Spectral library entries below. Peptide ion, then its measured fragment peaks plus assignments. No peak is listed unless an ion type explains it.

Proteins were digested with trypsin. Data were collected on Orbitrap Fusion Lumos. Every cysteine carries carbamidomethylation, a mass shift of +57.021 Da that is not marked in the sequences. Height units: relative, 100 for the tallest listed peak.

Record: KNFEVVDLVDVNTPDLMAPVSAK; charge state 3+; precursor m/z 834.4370
129.102 13 y1-H2O+
147.112 6 y1+
187.107 8 internal-VS
201.123 5 y2-NH3+
213.087 14 internal-PD
214.119 5 internal-VN
215.103 8 internal-VD
216.096 11 internal-NT
218.151 6 y2+
229.119 7 internal-EV
262.117 5 internal-NF
305.181 16 y3+
314.169 7 internal-VVD
326.169 10 internal-PDL
328.185 10 internal-EVV
355.197 5 internal-APVS
391.160 5 internal-NFE
443.215 8 internal-EVVD
501.303 72 y5+
519.258 6 b4+
528.251 10 internal-PDLMA
572.339 35 y6+
601.297 6 b5-NH3+
618.321 21 b5+
703.380 22 y7+
717.397 20 b6+
816.465 22 y8+
832.417 37 b7+
931.491 16 y9+
945.503 33 b8+
1028.543 100 y10+
1044.574 12 b9+
1129.593 13 y11+
1159.598 40 b10+
1225.628 7 y12-H2O+
1226.610 9 y12-NH3+
1243.628 11 y12+
1258.666 8 b11+
Certainty: confident

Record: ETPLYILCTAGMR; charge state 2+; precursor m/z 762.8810
136.076 6 Imm-Y
175.119 7 y1+
183.149 39 internal-PL-CO
203.102 6 a2+
211.144 38 internal-PL
213.087 9 b2-H2O+
310.141 19 b3-H2O+
363.180 6 y3+
374.207 33 internal-PLY
423.224 13 b4-H2O+
434.217 6 y4+
487.292 12 internal-PLYI
535.265 12 y5+
586.286 8 b5-H2O+
695.295 44 y6+
791.352 6 y7-NH3+
808.378 92 y7+
921.462 80 y8+
1084.526 100 y9+
1197.615 20 y10+
1294.663 34 y11+
Certainty: confident

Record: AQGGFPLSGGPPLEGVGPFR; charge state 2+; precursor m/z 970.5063
120.081 14 Imm-F
175.120 5 y1+
183.077 4 b2-NH3+
183.149 21 internal-PL-CO
200.103 9 b2+
211.144 11 internal-PL
243.110 3 internal-QGG
262.117 8 internal-GGF
297.120 5 b4-NH3+
298.177 7 internal-PLS
302.150 13 internal-GFP
305.161 4 y2-NH3+
314.146 5 b4+
359.173 5 internal-GGFP
402.215 3 y3-NH3+
419.242 5 y3+
433.216 8 a5+
444.191 3 b5-NH3+
459.234 3 y4-NH3+
461.215 4 b5+
476.259 19 y4+
575.336 3 y5+
632.350 28 y6+
731.402 4 y15-H2O++
740.399 10 y15++
761.391 8 y7+
1051.551 4 y10-NH3+
1068.583 64 y10+
1125.602 26 y11+
1182.626 52 y12+
1269.655 74 y13+
1382.741 18 y14+
1462.766 3 y15-NH3+
1479.790 100 y15+
Certainty: confident